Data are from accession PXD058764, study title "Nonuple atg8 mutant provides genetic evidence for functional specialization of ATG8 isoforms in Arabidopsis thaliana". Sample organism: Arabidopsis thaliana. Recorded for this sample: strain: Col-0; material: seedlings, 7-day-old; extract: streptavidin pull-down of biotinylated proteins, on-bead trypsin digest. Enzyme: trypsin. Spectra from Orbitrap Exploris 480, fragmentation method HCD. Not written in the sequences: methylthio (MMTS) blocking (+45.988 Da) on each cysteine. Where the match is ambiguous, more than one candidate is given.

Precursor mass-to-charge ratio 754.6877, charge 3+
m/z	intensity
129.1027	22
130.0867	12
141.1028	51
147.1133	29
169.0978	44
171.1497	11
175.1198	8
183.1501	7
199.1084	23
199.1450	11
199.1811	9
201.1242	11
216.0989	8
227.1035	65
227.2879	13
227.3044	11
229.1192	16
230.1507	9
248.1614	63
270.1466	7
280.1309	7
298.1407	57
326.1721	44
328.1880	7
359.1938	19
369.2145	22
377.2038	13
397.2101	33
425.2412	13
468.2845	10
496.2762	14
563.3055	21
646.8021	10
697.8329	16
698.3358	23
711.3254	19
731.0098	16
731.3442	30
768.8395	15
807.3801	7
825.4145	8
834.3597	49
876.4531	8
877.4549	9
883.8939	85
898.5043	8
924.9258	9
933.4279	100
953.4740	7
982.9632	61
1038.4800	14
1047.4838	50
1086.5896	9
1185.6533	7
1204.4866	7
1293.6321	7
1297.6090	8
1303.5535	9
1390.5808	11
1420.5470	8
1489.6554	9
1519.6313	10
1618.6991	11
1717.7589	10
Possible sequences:
* APEVVVMDEAREEEDSVETK (prob. 0.99)
Modified residues: none
Formula: C93H152N24O39S
Precursor error: +1.9 ppm
Cleavages seen: 14 of 19
Precursor neutral mass: 2261.041 Da
Residues the ladder does not order: A10-E13, E14-D15, S16-V17
Fragment assignments:
129.1027  y_1-H2O
130.0867  y_1-NH3
141.1028  a_2
147.1133  y_1
169.0978  b_2
171.1497  internal VV-CO
199.1084  internal PE-CO
199.1450  internal VV
201.1242  internal EV-CO
227.1035  internal PE
229.1192  internal EV
230.1507  y_2-H2O
248.1614  y_2
270.1466  a_3
280.1309  b_3-H2O
298.1407  b_3
326.1721  internal PEV
328.1880  internal EVV
359.1938  y_3-H2O
369.2145  a_4
377.2038  y_3
397.2101  b_4
425.2412  internal PEVV
468.2845  a_5
496.2762  b_5
563.3055  y_5
646.8021  y_11++
711.3254  y_12++
731.0098  y_19+++
731.3442  y_19+++ iso1
768.8395  y_13++
807.3801  y_7
834.3597  y_14++
883.8939  y_15++
933.4279  y_16++
982.9632  y_17++
1038.4800  y_18-H2O++
1047.4838  y_18++
1519.6313  y_13-NH3